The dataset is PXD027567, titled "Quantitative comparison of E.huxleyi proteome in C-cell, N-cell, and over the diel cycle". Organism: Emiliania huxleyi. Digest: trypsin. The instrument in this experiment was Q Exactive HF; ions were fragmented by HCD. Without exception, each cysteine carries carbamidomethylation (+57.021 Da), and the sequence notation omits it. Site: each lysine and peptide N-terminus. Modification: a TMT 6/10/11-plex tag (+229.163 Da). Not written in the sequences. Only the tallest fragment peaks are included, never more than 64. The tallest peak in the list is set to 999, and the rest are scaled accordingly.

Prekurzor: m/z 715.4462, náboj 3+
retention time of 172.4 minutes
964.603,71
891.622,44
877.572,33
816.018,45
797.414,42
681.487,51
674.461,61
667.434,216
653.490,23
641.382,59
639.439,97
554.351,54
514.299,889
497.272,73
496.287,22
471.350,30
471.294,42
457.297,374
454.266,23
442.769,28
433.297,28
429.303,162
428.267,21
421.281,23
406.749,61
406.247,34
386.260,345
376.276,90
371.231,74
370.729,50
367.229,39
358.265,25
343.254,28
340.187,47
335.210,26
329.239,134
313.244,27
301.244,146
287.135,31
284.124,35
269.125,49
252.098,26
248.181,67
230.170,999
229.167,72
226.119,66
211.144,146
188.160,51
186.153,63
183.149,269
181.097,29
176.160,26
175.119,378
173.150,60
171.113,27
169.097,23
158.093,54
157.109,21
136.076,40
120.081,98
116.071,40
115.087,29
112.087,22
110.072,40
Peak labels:
y1 +R: 175.119
y4 +PIE: 514.299
y7 +PAD: 797.414
b1 +V: 329.239
b2 +G: 386.260
b3 +A: 457.297
b4 +P: 554.351
b5 +L: 667.434
b7 +PI: 877.572
b9++ +IK: 674.461
b12++ +PAD: 816.018
y1-H2O: 157.109
y1-NH3: 158.093
y2-NH3: 287.135
y4-H2O: 496.287
y4-NH3: 497.272
a1: 301.244
a2: 358.265
a3: 429.303
a5: 639.439
int(AP): 169.097
int(PL-CO): 183.149
int(PL): 211.144
int(GAP): 226.119
int(PAD): 284.124
int(PIE): 340.187
int(PLPI): 421.281
int(IK): 471.350
int(KPAD): 641.382
int(PIIK): 681.487
int(PLPIIK): 891.622
immonium R-NH3: 112.087
intact tag: 230.170
Candidates:
1. VGAPLPIIKPADPIER - 0.99
Calculated mass: 2143.3135 Da
Matched intensity: 78%
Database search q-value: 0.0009
Order not shown by the fragments: P6-I7, I8-K9, P10-D12, P13-E15